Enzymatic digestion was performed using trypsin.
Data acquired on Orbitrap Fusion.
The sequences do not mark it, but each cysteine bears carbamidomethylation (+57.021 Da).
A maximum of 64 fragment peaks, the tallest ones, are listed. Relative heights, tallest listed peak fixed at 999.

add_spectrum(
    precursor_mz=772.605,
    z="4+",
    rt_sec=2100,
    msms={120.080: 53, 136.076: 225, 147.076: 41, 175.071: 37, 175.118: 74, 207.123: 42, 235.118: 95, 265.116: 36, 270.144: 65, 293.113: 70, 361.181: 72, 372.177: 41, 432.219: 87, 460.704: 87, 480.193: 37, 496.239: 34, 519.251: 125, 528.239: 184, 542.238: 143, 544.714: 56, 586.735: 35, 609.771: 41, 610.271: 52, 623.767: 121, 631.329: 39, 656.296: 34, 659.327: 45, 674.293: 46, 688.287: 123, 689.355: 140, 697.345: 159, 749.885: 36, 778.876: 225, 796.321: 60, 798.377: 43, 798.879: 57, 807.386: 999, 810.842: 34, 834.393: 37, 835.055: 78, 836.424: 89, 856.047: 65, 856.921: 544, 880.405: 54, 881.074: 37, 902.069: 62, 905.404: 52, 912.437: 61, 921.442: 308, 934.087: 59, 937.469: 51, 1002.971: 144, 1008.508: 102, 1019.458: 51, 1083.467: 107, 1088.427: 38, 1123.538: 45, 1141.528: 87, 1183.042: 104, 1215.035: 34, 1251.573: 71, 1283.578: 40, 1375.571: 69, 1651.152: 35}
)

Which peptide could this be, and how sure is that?
SSLPHHM(ox)GGYYEVGYGGRDATFGLSAGER (0.99)

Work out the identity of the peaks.
mz,ion
120.080,imm. F
136.076,imm. Y
147.076,a2
175.071,b2
175.118,y1
207.123,internal PH-CO
235.118,internal PH
265.116,internal YE-CO
270.144,b3-H2O
293.113,internal YE
361.181,y3
372.177,internal PHH
432.219,y4
460.704,b9++
496.239,y10-NH3++
519.251,y5
542.238,b10++
623.767,b11++
631.329,a6
659.327,b6
688.287,b12++
689.355,y7
697.345,y14++
778.876,y15++
798.377,y16-H2O++
798.879,y16-NH3++
807.386,y16++
836.424,y8
856.047,y24+++
856.921,y17++
912.437,y18-H2O++
921.442,y18++
934.087,y26+++
937.469,y9
1002.971,y19++
1008.508,y10
1083.467,b10
1123.538,y11
1141.528,y22++
1183.042,y23-CH4SO++
1215.035,y23++
1251.573,y24-CH4SO++
1283.578,y24++
1375.571,b12